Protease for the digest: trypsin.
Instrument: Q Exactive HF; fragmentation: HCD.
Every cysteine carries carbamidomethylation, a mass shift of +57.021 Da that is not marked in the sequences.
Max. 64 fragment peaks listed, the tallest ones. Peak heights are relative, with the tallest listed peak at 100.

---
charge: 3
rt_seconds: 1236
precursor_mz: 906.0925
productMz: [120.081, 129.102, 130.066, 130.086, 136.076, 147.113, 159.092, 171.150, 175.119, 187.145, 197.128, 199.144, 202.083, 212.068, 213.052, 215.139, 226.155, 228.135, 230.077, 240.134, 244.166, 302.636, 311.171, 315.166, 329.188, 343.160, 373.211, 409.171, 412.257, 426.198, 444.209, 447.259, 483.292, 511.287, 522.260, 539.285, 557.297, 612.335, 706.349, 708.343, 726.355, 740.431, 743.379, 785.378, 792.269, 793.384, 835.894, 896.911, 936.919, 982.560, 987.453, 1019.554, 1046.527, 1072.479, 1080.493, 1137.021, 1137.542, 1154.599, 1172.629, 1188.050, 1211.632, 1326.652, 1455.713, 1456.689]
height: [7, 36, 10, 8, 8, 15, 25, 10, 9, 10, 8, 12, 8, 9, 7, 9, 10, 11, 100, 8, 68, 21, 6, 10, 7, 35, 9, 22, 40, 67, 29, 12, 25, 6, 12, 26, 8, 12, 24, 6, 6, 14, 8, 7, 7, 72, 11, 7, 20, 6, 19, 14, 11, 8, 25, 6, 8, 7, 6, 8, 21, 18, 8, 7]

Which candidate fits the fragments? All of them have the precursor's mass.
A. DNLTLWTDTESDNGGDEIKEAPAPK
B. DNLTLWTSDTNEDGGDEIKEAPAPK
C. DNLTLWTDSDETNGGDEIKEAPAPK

Select B (DNLTLWTSDTNEDGGDEIKEAPAPK).

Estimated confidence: 99%
Explained peaks:
129.102	y1-H2O
130.086	y1-NH3
147.113	y1
159.092	imm. W
187.145	int LT-CO
197.128	int LT-H2O
202.083	a2
212.068	b2-H2O
213.052	b2-NH3
215.139	int LT
226.155	y2-H2O
228.135	int NL
230.077	b2
240.134	int APA
244.166	y2
315.166	a3
343.160	b3
412.257	y4
426.198	b4-H2O
444.209	b4
483.292	y5
539.285	b5-H2O
557.297	b5
612.335	y6
726.355	b6-NH3
740.431	y7
743.379	b6
785.378	y15++
835.894	y16++
936.919	y18++
982.560	y9
987.453	y19++
1080.493	y20++
1137.021	y21++
1154.599	y11
1211.632	y12
1326.652	y13
1455.713	y14